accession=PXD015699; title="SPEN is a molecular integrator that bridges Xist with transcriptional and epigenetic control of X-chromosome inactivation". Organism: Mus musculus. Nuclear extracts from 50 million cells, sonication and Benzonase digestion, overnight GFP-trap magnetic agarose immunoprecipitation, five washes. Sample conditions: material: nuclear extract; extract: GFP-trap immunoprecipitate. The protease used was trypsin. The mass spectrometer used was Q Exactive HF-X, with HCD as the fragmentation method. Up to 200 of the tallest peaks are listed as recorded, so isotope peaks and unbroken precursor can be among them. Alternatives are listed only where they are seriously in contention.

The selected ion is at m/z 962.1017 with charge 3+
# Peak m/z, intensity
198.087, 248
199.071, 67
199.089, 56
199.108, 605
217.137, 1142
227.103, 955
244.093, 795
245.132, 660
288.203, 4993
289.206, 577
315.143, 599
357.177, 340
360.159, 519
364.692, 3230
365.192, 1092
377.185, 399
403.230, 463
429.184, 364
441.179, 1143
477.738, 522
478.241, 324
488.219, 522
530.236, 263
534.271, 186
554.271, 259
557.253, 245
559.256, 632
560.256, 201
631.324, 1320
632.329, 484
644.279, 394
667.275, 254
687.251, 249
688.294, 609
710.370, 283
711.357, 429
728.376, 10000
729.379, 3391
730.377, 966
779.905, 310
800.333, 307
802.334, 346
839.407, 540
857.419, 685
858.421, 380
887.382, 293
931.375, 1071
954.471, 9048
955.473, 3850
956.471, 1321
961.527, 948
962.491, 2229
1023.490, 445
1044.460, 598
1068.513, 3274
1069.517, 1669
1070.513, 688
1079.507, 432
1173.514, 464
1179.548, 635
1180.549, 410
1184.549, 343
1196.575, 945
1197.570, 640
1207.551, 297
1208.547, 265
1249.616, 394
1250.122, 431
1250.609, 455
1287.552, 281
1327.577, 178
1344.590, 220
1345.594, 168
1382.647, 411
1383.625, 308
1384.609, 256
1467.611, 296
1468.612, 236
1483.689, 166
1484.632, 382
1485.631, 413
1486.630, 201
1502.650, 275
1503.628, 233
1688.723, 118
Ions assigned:
m/z 199.108: internal PE-CO
m/z 217.137: a2
m/z 227.103: internal PE
m/z 244.093: internal DQ
m/z 245.132: b2
m/z 288.203: y2
m/z 289.206: y2 13C
m/z 315.143: internal WQ
m/z 357.177: internal LDQ
m/z 360.159: b3
m/z 364.692: y6++
m/z 365.192: y6++ 13C
m/z 403.230: y3
m/z 441.179: internal PPMD
m/z 477.738: y8++
m/z 478.241: y8++ 13C
m/z 488.219: b4
m/z 530.236: internal TWQN
m/z 534.271: y4
m/z 559.256: b5
m/z 560.256: b5 13C
m/z 631.324: y5
m/z 632.329: y5 13C
m/z 667.275: internal PEPPMD
m/z 688.294: b6
m/z 710.370: y6-H2O
m/z 711.357: y6-NH3
m/z 728.376: y6
m/z 729.379: y6 13C
m/z 730.377: y6 13C2
m/z 802.334: b7
m/z 839.407: y7-H2O
m/z 857.419: y7
m/z 858.421: y7 13C
m/z 931.375: b8
m/z 954.471: y8
m/z 955.473: y8 13C
m/z 956.471: y8 13C2
m/z 1044.460: b9
m/z 1068.513: y9
m/z 1069.517: y9 13C
m/z 1070.513: y9 13C2
m/z 1173.514: b10
m/z 1179.548: y10-NH3
m/z 1180.549: y10-NH3 13C
m/z 1196.575: y10
m/z 1197.570: y10 13C
m/z 1287.552: b11
m/z 1382.647: y11
m/z 1483.689: y12
m/z 1484.632: b14-H2O
m/z 1485.631: b14-NH3
m/z 1486.630: b14-NH3 13C
m/z 1502.650: b14
m/z 1688.723: b15
Suggested sequence: MLDQAENELENGGTWQNPEPPMDIR
Match confidence: very high, 99%
Mods: none
Formula: C121H186N34O44S2
Calculated mass: 2883.2804 Da
Bond coverage: 21 of 24
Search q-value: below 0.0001
Source protein: U2 small nuclear ribonucleoprotein auxiliary factor 35 kDa subunit-related protein 2 (Zrsr2, Q62377)
Residues: 143-167